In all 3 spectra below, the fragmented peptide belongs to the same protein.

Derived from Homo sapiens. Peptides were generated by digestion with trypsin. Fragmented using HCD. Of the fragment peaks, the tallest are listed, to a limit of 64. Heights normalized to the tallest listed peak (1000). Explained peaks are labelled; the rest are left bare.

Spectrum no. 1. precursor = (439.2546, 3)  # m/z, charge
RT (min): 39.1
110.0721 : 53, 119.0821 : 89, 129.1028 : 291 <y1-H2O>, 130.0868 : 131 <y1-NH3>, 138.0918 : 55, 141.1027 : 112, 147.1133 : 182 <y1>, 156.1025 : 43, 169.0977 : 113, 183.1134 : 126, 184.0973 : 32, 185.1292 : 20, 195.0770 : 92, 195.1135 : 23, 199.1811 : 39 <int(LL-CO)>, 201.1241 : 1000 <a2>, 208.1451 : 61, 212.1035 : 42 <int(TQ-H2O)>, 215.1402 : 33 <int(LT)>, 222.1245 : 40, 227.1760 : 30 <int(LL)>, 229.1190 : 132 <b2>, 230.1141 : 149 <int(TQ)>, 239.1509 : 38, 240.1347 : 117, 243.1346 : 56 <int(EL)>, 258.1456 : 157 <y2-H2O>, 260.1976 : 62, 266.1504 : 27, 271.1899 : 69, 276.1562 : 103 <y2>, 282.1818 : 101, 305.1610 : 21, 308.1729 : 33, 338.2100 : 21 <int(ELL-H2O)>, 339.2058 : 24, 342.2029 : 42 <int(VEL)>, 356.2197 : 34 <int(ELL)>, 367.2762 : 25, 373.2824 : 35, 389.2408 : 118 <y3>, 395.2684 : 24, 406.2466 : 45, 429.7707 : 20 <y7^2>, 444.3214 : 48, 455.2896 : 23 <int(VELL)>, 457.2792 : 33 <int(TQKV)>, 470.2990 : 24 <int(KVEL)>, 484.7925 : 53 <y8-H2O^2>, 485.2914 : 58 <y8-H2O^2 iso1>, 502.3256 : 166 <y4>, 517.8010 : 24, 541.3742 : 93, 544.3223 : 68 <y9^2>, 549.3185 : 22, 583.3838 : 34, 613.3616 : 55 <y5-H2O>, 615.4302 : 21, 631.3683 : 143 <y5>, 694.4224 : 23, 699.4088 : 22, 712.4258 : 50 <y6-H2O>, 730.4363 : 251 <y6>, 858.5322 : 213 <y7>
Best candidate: DLTQKVELLEK
Reliability: 0.99

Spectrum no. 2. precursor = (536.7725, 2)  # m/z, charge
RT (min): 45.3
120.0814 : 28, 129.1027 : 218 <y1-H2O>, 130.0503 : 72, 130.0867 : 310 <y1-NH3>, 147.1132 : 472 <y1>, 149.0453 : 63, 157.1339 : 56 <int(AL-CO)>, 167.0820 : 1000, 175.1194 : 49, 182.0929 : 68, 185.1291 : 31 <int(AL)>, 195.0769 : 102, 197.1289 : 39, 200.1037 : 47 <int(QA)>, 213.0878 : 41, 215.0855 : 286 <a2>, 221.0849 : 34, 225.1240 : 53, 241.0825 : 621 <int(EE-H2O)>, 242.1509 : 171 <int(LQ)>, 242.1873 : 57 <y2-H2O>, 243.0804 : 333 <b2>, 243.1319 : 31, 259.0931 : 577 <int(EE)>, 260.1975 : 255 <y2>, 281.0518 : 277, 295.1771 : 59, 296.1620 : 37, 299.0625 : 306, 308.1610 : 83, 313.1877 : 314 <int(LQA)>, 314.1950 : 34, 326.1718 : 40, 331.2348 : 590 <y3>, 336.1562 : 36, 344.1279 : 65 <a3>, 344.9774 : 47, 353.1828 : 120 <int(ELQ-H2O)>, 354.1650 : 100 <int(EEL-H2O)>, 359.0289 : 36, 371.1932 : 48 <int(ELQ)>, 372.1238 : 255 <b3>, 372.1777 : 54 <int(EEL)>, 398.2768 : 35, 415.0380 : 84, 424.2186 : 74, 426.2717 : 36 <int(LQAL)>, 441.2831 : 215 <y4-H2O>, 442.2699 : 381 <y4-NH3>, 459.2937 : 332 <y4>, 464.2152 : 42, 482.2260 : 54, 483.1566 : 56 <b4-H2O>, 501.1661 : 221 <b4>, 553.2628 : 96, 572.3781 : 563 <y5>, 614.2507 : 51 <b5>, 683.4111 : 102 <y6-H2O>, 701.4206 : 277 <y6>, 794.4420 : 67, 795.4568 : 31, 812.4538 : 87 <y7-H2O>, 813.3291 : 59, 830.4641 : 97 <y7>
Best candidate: (pyro)-QMEELQALK
Reliability: 0.99

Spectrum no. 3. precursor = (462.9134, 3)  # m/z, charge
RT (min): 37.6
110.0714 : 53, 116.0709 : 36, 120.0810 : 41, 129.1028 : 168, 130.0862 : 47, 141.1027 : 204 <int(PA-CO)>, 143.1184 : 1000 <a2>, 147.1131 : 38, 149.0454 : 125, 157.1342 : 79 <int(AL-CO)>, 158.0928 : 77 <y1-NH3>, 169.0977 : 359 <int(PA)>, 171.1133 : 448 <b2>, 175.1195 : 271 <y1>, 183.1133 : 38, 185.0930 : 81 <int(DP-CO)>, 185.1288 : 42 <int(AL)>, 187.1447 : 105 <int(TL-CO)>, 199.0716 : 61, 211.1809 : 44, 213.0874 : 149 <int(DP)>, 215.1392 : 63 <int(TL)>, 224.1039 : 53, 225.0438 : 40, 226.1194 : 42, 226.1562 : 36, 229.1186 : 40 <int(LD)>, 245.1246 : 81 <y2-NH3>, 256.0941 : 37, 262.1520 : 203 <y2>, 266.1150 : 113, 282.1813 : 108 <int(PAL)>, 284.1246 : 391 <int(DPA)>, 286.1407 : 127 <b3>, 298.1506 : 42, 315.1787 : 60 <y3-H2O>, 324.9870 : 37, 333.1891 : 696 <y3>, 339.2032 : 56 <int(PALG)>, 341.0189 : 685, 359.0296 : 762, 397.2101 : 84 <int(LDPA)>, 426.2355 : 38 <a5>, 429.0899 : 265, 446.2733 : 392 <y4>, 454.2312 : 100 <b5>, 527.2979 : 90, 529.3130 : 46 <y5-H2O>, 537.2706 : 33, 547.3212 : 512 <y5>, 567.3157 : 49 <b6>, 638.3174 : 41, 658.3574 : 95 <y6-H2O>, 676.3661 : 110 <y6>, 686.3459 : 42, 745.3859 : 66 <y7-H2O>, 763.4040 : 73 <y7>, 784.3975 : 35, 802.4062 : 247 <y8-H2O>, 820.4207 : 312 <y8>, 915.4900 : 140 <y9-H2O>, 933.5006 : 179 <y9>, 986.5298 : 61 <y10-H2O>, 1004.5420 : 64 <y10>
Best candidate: GLDPALGSETLASR
Reliability: 0.99

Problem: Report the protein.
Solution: Small kinetochore-associated protein (KNSTRN, Q9Y448).

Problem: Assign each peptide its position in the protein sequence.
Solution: DLTQKVELLEK (202-212), GLDPALGSETLASR (225-238), QMEELQALK (269-277).

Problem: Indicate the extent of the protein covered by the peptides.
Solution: Coverage = 34/316 residues = 11%.